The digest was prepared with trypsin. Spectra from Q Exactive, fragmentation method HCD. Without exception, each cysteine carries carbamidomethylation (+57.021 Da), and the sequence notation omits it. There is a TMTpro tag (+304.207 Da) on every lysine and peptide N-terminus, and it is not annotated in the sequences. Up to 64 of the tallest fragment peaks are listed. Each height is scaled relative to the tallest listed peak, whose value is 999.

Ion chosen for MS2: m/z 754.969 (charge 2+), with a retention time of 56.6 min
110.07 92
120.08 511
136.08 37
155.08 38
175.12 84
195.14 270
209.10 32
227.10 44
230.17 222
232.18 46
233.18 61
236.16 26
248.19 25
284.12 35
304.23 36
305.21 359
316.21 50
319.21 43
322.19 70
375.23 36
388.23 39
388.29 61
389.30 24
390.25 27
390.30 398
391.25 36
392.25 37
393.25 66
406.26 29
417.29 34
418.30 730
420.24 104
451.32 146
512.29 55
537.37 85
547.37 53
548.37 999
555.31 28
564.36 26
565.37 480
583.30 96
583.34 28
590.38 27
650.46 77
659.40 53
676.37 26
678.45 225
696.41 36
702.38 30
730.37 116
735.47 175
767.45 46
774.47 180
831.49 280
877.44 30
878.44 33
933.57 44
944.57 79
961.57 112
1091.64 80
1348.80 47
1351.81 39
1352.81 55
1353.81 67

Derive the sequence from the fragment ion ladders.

Precursor: m/z 754.969; charge: 2+; neutral mass: 1507.923 Da.

Stepping through the y ions from the C-terminus, beginning from water plus a proton (19.018):
y1 451.32: +432.30 = K(+304.21)
y2 548.37: +97.05 = P
y4 774.47: +226.10 = a gap, perhaps E + P
y5 831.49: +57.02 = G
y6 944.57: +113.08 = L/I
y7 1091.64: +147.07 = F
How far from the last y ion to MH+? 417.29 = L/I with the terminal +304.21

In the b series, reading runs from the N-terminus and begins at a proton (1.007):
b1 418.30: +417.29 = L/I with the terminal +304.21
b2 565.37: +147.07 = F
b3 678.45: +113.08 = L/I
b4 735.47: +57.02 = G
b6 961.57: +226.10 = a gap, perhaps E + P
Between the last b ion and the whole peptide (MH+ - H2O): 529.35 = a gap, perhaps K(+304.21) + P

These steps get as far as LFLG<226.10>PK, leaving the gaps open. L stands for leucine or isoleucine, which have the same mass.

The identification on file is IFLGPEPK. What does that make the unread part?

The gap of 226.10 is PE, calculated 226.095.
The peptide's calculated mass is 1507.926 Da.

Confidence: 99%
Peaks accounted for:
120.08: F immonium
155.08: internal-GP
227.10: internal-PE
284.12: internal-GPE
305.21: whole tag
390.30: a1
418.30: b1
451.32: y1
537.37: a2
548.37: y2
565.37: b2
650.46: a3
659.40: y3-H2O
678.45: b3
735.47: b4
774.47: y4
831.49: y5
933.57: a6
944.57: y6
961.57: b6
1091.64: y7